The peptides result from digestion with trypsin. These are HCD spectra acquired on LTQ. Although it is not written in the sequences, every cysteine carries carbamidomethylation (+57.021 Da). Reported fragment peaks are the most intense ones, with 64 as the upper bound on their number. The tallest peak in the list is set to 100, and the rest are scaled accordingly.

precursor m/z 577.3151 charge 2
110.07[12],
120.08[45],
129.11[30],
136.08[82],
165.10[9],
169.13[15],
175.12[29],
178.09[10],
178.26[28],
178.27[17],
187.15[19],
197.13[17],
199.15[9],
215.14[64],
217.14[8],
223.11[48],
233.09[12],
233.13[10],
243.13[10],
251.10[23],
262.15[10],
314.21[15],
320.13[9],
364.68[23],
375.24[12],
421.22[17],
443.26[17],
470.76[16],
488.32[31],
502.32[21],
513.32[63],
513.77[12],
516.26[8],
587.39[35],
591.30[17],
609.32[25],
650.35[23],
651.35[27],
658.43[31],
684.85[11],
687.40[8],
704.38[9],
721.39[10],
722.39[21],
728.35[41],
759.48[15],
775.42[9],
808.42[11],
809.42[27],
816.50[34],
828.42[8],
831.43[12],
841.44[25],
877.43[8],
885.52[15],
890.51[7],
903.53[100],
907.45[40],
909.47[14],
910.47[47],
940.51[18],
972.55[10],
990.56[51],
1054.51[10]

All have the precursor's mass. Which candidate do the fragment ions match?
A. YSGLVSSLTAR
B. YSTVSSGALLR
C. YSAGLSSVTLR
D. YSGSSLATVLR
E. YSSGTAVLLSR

Answer E: YSSGTAVLLSR.

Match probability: 99%
Ion assignments: {"Imm-Y": 136.08, "y1": 175.12, "a2": 223.11, "b2-18": 233.09, "b2": 251.10, "y2": 262.15, "LLS internal": 314.21, "b3-18": 320.13, "y3": 375.24, "y9-18^2": 443.26, "y4": 488.32, "y5": 587.39, "y6": 658.43, "y7": 759.48, "y8": 816.50, "y9-18": 885.52, "y9": 903.53, "y10-18": 972.55, "y10": 990.56}